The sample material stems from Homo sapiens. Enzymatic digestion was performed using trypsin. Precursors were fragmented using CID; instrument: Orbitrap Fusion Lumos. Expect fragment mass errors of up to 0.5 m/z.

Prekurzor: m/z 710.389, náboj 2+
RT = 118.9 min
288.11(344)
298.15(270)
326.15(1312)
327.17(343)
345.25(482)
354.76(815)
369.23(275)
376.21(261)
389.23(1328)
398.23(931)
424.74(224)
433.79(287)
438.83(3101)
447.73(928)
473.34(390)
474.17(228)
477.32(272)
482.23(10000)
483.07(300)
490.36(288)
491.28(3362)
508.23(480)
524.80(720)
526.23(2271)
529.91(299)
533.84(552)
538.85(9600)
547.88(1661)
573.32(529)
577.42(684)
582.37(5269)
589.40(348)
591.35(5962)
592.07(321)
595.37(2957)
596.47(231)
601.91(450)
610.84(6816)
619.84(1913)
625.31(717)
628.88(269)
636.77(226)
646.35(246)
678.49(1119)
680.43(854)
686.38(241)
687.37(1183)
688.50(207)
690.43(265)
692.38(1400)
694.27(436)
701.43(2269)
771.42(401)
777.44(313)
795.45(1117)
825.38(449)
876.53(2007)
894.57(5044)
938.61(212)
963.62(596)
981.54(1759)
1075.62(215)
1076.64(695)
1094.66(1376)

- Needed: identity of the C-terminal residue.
  Tyrosine, i.e. Y.

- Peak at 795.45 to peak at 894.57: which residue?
  A residue mass of 99.07, that of valine (V), matches the observed gap of 99.12.

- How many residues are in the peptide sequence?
  Length: 11 residues.

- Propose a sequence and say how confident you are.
  * [+229.1629]-DHLLSVSLSGY - 0.99

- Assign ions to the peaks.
  y3 (326.15), b1 (345.25), b5(2+) (398.23), b6(2+) (447.73), b2 (482.23), b2 iso1 (483.07), b7(2+) (491.28), y5-H2O (508.23), y5 (526.23), b8(2+) (547.88), b3-H2O (577.42), b9(2+) (591.35), b3 (595.37), b3 iso1 (596.47), b10(2+) (619.84), y6 (625.31), a4 (680.43), b4-H2O (690.43), y7-H2O (694.27), p-H2O(2+) (701.43), b5-H2O (777.44), b5 (795.45), y8 (825.38), b6-H2O (876.53), b6 (894.57), y9 (938.61), b7-H2O (963.62), b7 (981.54), y10 (1075.62), b8-H2O (1076.64), b8 (1094.66)

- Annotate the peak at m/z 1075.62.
  m/z 1075.62 corresponds to y10, i.e. the last 10 residues (HLLSVSLSGY), charge 1+.

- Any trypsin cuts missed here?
  No.

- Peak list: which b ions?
  b1, b2, b3, b5, b6, b7, b8, b9 and b10.